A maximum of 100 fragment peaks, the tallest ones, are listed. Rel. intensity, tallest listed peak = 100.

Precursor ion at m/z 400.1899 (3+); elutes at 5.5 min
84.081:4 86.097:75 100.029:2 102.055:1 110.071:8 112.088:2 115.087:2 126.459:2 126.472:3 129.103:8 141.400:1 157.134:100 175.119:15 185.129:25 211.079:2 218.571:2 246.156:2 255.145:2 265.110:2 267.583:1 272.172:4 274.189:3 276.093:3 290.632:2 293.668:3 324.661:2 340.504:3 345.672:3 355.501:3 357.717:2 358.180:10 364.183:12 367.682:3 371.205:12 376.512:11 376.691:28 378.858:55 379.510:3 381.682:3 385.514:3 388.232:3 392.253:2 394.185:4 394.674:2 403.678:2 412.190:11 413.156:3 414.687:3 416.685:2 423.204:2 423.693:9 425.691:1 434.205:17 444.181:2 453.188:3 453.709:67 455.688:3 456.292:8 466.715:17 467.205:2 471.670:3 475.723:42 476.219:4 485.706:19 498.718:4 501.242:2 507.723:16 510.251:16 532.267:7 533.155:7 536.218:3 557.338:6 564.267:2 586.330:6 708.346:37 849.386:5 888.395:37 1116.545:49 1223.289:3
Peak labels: 175.119: y1 +R; 274.189: y2 +V; 388.232: y3 +N; 586.330: y5 +PT; 293.668: y5^2; 357.717: y6^2 +K; 434.205: y7^2 +D[Cation:Ca]; 507.723: y8^2 +M[Oxidation]; 564.267: y9^2 +L; 376.512: y9^3; 185.129: b2 +AL; 371.205: y3-NH3; 849.386: y7-H2O; 425.691: y7-NH3^2; 475.723: y8-CH4SO^2; 498.718: y8-H2O^2; 532.267: y9-CH4SO^2; 157.134: a2; 378.858: parent-CH4SO^3; 394.185: parent-H2O^3; 84.081: imm(K-NH3); 86.097: imm(L/I); 112.088: imm(R-NH3)
Suggested sequence: ALM[Oxidation]DKPTNVR plus a calcium ion in place of two protons (+37.947 Da), site not determined (strong)
Source protein: Elongation factor 2 (SMACR_00852, A0A8S9A7J5) | Protein positions: 11-20 | Species: Sordaria macrospora

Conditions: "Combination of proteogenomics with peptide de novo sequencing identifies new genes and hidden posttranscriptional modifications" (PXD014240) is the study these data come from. This sample is of Sordaria macrospora origin. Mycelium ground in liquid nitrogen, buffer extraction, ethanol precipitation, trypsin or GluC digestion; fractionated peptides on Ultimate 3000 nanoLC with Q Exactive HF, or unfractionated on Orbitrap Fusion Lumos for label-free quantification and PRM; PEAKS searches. The sample: strain: R19027 (wild type); genotype: wild type; genome: PRJNA391581; material: mycelium; time: 7 days; medium: BMM liquid medium; method: trypsin digestion, pH 8. Digestion: trypsin.